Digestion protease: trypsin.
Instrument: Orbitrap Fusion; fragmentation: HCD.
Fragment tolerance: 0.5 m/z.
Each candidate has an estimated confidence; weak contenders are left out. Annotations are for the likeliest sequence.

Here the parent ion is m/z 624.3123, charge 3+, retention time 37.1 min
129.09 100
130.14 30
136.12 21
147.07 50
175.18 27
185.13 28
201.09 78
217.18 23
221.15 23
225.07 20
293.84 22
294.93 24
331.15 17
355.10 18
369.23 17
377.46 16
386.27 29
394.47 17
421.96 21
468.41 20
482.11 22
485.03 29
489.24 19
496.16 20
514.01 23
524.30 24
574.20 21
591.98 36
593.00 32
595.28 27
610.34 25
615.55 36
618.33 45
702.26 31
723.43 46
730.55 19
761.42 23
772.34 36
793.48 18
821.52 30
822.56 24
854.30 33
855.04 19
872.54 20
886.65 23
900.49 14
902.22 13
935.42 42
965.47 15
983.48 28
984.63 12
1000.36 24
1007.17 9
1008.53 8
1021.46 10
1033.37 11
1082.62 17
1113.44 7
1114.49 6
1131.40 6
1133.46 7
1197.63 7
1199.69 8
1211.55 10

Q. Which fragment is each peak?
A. 129.09 is y1-H2O, 147.07 is y1, 331.15 is b6²⁺, 610.34 is y5, 618.33 is p-H2O³⁺, 723.43 is y6, 761.42 is a7, 772.34 is b7-NH3, 821.52 is y14²⁺, 854.30 is y7, 965.47 is y8-H2O, 983.48 is y8, 984.63 is y8 isotope, 1082.62 is y9, 1131.40 is b10-NH3, 1211.55 is y10

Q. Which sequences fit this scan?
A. QTNSTKEVEMLQTSFK (very strong)